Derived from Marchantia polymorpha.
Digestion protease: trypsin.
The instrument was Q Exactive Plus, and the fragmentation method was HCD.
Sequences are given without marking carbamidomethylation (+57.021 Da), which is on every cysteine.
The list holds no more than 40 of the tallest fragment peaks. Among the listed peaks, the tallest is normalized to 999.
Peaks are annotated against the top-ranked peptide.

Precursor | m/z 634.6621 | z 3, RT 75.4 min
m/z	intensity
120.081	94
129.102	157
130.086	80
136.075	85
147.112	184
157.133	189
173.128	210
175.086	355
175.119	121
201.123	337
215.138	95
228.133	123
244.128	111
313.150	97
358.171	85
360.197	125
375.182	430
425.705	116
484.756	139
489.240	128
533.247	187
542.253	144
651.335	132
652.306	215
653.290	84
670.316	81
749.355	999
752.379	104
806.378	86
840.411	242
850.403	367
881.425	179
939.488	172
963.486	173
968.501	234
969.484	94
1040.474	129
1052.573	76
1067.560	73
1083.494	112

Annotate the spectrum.
175.119 [y1 +R], 360.197 [y3 +GQ], 489.240 [y4 +E], 652.306 [y5 +Y], 749.355 [y6 +P], 375.182 [y6^2], 850.403 [y7 +T], 425.705 [y7^2], 963.486 [y8 +I], 244.128 [b3 +SGV], 358.171 [b4 +N], 542.253 [b6 +PS], 670.316 [b7 +Q], 840.411 [b9 +IG], 939.488 [b10 +V], 1052.573 [b11 +I], 653.290 [b7-17], 215.138 [int(IT)], 313.150 [int(PSQ)], 136.075 [Y immonium]

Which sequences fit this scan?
{"SGVNPSQIGVITPYEGQR": "high"}

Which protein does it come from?
Helicase ATP-binding domain-containing protein (Mp_1g01200, A0AAF6AK87), residues 789 to 806; number of other genes with the same peptide: 1.

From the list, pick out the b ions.
b3, b4, b6, b7, b9, b10 and b11.

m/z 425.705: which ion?
You are looking at y7^2 at m/z 425.705, which corresponds to the last 7 residues (TPYEGQR), charge 2+.

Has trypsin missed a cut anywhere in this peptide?
Count: 0.